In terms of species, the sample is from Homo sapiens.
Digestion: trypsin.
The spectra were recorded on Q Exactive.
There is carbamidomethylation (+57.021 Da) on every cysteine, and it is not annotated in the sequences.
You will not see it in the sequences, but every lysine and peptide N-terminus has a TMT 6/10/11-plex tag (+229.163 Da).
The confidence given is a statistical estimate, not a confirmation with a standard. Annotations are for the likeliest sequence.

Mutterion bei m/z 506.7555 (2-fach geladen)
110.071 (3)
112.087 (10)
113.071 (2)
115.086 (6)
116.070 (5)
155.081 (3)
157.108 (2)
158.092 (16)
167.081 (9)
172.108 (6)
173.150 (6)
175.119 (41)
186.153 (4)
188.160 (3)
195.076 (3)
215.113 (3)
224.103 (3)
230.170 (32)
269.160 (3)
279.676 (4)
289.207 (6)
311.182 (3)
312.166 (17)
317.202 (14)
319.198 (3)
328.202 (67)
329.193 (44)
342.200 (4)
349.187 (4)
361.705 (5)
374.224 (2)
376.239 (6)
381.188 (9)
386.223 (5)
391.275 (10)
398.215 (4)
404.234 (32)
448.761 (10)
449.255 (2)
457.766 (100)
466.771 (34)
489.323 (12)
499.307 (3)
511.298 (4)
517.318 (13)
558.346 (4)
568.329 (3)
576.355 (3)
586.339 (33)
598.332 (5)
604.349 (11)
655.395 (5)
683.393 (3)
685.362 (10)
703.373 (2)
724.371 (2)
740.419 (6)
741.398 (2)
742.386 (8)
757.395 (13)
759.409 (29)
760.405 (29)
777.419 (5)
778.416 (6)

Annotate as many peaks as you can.
y1 175.119; y3 329.193; b1 317.202; b2 404.234; b3 517.318; y1-H2O 157.108; y1-NH3 158.092; y2-NH3 215.113; y3-H2O 311.182; y3-NH3 312.166; y4-H3PO4 398.215; y5-H3PO4 511.298; y6-H3PO4 598.332; b2-H2O 386.223; b3-H2O 499.307; b4-H3PO4 586.339; b5-H3PO4 683.393; b6-H3PO4 740.419; a1 289.207; a2 376.239; a3 489.323; prec-H3PO4++ 457.766; internal PG 155.081; R-NH3 immonium 112.087; whole tag 230.170

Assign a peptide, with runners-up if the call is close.
1. SSLS[+79.9663]PGR (confidence 99%)

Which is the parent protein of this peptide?
Zinc finger BED domain-containing protein 6 (ZBED6, P86452), residues 11 to 17 (not unique: other genes encoding it, 1).

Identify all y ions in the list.
y1 and y3.

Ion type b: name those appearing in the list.
b1, b2 and b3.

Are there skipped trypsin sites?
Zero missed sites.